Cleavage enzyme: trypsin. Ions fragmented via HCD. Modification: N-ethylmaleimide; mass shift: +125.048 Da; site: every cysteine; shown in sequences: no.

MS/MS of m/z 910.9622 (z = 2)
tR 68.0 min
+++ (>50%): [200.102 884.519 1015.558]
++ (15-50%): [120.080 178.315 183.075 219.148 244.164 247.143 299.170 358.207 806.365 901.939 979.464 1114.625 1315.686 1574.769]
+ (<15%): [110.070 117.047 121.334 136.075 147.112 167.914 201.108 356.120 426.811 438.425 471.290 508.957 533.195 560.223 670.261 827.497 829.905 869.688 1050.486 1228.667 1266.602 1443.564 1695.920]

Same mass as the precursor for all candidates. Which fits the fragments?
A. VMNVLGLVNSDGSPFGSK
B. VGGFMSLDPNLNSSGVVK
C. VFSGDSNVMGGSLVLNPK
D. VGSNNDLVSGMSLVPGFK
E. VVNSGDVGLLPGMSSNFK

C
Series b and y, matched ions: 1 for A, 1 for B, 13 for C, 1 for D and 1 for E.

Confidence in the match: near certain, 99%
Interpreted peaks:
147.11,y(1)+
244.16,y(2)+
358.21,y(3)+
471.29,y(4)+
827.50,y(8)+
884.52,y(9)+
1015.56,y(10)+
1114.63,y(11)+
1228.67,y(12)+
1315.69,y(13)+
1574.77,y(16)+
247.14,b(2)+
806.37,b(8)+
219.15,a(2)+
120.08,imm. F